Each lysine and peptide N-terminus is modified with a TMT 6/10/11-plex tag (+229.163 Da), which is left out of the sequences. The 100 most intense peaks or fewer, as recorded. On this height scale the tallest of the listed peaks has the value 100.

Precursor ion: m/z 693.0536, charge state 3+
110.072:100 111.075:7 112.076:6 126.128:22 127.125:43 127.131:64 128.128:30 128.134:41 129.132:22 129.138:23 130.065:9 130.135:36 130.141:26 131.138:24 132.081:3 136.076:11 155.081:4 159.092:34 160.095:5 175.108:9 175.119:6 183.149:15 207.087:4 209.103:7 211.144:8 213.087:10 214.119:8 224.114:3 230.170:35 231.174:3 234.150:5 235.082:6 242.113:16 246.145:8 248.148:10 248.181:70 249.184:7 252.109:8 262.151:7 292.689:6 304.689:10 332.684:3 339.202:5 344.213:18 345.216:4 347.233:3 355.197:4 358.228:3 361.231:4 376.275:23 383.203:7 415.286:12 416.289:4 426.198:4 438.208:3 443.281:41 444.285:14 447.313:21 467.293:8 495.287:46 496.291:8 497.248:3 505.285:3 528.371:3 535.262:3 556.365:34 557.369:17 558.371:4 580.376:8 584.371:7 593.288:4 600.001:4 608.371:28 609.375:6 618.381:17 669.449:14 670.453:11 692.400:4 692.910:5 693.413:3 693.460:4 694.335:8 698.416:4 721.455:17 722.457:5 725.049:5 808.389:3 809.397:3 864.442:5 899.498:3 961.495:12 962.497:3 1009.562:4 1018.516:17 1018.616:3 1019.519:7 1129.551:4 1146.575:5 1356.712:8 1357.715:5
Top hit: AGHIIPLQGPGLTTTESR - 0.99
PTMs: only the fixed ones
Theoretical neutral mass: 2076.1530 Da
Matched intensity: 55%
Cleavages seen: 11 of 17
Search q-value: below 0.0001
Protein: Lysosomal alpha-glucosidase (GAA, F6W5W1)
Measured neutral mass: 2076.139 Da
Order not fixed by the main ion series: A1-G2, P6-L7, G11-T13, T14-E16
Annotation:
m/z 175.119: y1
m/z 262.151: y2
m/z 593.288: y5
m/z 864.442: y8
m/z 961.495: y9
m/z 1018.516: y10
m/z 1146.575: y11
m/z 1356.712: y13
m/z 358.228: b2
m/z 495.287: b3
m/z 248.148: b3(2+)
m/z 608.371: b4
m/z 304.689: b4(2+)
m/z 721.455: b5
m/z 361.231: b5(2+)
m/z 1129.551: y11-NH3
m/z 899.498: b16-H2O(2+)
m/z 467.293: a3
m/z 580.376: a4
m/z 693.460: a5
m/z 339.202: internal PLQ
m/z 110.072: immonium H
m/z 230.170: tag ion
m/z 126.128: tag reporter
m/z 127.125: tag reporter
m/z 127.131: tag reporter
m/z 128.128: tag reporter
m/z 128.134: tag reporter
m/z 129.132: tag reporter
m/z 129.138: tag reporter
m/z 130.135: tag reporter
m/z 130.141: tag reporter
m/z 131.138: tag reporter
m/z 111.075: immonium H+i
m/z 231.174: tag ion+i
m/z 496.291: b3+i
m/z 609.375: b4+i
m/z 722.457: b5+i
m/z 962.497: y9+i
m/z 1019.519: y10+i
m/z 1357.715: y13+i

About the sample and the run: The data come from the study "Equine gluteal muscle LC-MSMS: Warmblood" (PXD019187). Sample: Equus caballus. The sample: strain: Warmblood; material: gluteus medius muscle; mixed groups: myofibrillar myopathy and control horses in one TMT10 set; extract: RIPA buffer protein extract, tryptic peptides. Proteins were digested with trypsin. Measurements were performed with Q Exactive HF as the instrument.